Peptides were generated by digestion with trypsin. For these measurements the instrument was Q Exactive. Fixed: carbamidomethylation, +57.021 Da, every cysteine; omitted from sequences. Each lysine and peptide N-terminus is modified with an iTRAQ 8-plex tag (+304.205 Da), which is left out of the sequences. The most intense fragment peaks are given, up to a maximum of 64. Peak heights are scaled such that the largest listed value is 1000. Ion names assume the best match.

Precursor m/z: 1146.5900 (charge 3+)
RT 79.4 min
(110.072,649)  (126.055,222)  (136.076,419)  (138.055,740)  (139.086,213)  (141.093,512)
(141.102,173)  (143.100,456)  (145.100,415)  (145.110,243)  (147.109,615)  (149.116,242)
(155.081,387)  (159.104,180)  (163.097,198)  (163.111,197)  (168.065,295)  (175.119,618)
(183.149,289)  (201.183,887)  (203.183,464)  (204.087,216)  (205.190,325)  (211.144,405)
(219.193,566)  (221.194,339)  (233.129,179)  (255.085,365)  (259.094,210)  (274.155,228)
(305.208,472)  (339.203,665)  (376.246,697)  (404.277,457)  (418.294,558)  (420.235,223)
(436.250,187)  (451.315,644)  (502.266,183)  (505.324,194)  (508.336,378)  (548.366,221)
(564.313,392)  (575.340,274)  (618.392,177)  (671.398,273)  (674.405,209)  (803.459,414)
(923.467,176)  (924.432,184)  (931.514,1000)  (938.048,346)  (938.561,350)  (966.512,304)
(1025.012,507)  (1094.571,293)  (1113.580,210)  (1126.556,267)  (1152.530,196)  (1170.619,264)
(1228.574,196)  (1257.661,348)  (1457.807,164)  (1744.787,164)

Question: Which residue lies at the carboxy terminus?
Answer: Lysine [K].

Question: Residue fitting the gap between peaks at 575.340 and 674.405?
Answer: gap=99.065; residue=valine (V); residue mass=99.068

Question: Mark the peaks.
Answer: y1 451.315 | y2 508.336 | y3 671.398 | y5 931.514 | y6 1094.571 | b1 404.277 | b3 575.340 | b4 674.405 | b5 803.459 | b6 966.512 | b7 1113.580 | int. PLQ 339.203 | int. PLQY 502.266 | Imm-Y 136.076 | cleaved tag 305.208

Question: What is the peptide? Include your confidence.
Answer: VGNVEYFGLGNSPGFPLQYYPYYGK
Est. probability: 99%